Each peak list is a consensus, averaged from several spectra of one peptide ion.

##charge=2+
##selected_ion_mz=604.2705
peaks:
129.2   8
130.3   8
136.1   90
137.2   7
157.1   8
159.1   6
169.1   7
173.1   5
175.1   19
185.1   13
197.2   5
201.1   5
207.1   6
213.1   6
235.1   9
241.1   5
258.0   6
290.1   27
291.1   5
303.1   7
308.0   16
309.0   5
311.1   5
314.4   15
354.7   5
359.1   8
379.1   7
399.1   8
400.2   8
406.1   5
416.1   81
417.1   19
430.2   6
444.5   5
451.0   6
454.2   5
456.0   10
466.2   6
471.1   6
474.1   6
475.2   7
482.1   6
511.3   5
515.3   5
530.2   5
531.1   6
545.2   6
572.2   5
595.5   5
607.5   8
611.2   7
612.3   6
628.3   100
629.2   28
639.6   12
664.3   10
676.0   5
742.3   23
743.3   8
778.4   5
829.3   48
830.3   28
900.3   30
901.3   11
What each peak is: y(1)+ +R at 175.1, y(3)+ +PS at 359.1, y(4)+ +G at 416.1, y(5)+ +D at 531.1, y(6)+ +P at 628.3, y(7)+ +N at 742.3, y(8)+ +S at 829.3, y(9)+ +A at 900.3, b(3)+ +GSY at 308.0, b(4)+ +A at 379.1, b(5)+ +S at 466.2, y(1)-H2O+ at 157.1, y(4)-NH3+ at 399.1, y(6)-NH3+ at 611.2, b(3)-H2O+ at 290.1, Imm-Y at 136.1, y(4)+ M+1 at 417.1, y(6)+ M+1 at 629.2, y(7)+ M+1 at 743.3, y(8)+ M+1 at 830.3, y(9)+ M+1 at 901.3
Match: GSYASNPDGPSR
Posterior probability: 0.99
Close rivals: none
Calculated monoisotopic mass: 1206.5265 Da | Intensity explained: 67% | Cleavages seen: 8 of 11 | Order not fixed by the main ion series: G1-Y3, P10-S11

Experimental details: The sample derives from Zea mays. Fragmentation = HCD. Fragment masses are of low resolution, good to about 0.5 m/z.